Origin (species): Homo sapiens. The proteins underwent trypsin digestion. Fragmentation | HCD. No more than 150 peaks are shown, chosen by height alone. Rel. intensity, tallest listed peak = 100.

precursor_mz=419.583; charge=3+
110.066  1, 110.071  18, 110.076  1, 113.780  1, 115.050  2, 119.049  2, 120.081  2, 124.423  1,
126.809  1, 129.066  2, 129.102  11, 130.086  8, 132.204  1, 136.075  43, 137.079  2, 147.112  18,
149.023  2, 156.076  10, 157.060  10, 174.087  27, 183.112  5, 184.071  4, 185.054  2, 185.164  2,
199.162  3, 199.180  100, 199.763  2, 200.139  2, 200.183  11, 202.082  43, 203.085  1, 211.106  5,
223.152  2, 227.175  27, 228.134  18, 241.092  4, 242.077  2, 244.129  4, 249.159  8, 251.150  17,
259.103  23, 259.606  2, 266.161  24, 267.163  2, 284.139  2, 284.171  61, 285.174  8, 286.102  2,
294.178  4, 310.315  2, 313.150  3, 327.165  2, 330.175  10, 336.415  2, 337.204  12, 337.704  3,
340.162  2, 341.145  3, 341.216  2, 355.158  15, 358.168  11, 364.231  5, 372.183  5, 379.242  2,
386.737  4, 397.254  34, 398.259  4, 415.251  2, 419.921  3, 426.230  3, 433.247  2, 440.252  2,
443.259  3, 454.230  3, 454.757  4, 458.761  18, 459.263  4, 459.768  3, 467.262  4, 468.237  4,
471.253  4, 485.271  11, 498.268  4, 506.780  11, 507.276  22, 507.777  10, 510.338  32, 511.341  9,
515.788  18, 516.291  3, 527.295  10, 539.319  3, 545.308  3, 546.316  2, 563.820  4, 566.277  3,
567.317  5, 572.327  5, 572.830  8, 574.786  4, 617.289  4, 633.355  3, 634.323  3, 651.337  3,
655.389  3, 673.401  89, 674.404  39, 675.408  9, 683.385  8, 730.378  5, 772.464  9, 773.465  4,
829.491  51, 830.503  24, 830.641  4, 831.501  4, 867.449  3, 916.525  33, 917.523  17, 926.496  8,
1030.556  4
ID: LLNSGVYLIHK, almost certain
Protein: Serine/threonine-protein phosphatase 4 regulatory subunit 4 (PPP4R4, Q6NUP7)
Measured neutral mass: 1255.727 Da
Stretches of unproven order: none
What each peak is:
- 147.112: y1
- 284.171: y2
- 397.254: y3
- 510.338: y4
- 673.401: y5
- 337.204: y5²⁺
- 772.464: y6
- 386.737: y6²⁺
- 829.491: y7
- 415.251: y7²⁺
- 916.525: y8
- 458.761: y8²⁺
- 1030.556: y9
- 515.788: y9²⁺
- 572.327: y10²⁺
- 227.175: b2
- 341.216: b3
- 485.271: b5
- 129.102: y1-H2O
- 130.086: y1-NH3
- 266.161: y2-H2O
- 379.242: y3-H2O
- 506.780: y9-H2O²⁺
- 507.276: y9-NH3²⁺
- 563.820: y10-NH3²⁺
- 467.262: b5-H2O
- 468.237: b5-NH3
- 567.317: b6-NH3
- 730.378: b7-NH3
- 199.180: a2
- 174.087: internal NS-CO
- 184.071: internal NS-H2O
- 200.139: internal LN-CO
- 202.082: internal NS
- 223.152: internal IH-CO
- 228.134: internal LN
- 241.092: internal NSG-H2O
- 244.129: internal SGV
- 251.150: internal IH
- 259.103: internal NSG
- 358.168: internal NSGV
- 364.231: internal LIH
- 527.295: internal YLIH
- 110.071: imm H
- 136.075: imm Y
- 137.079: imm Y iso1
- 200.183: a2 iso1
- 203.085: internal NS iso1
- 267.163: y2-H2O iso1
- 285.174: y2 iso1
- 337.704: y5²⁺ iso1
- 398.259: y3 iso1
- 459.263: y8²⁺ iso1
- 459.768: y8²⁺ iso2
- 507.777: y9-NH3²⁺ iso1
- 511.341: y4 iso1
- 516.291: y9²⁺ iso1
- 674.404: y5 iso1
- 675.408: y5 iso2
- 773.465: y6 iso1
- 917.523: y8 iso1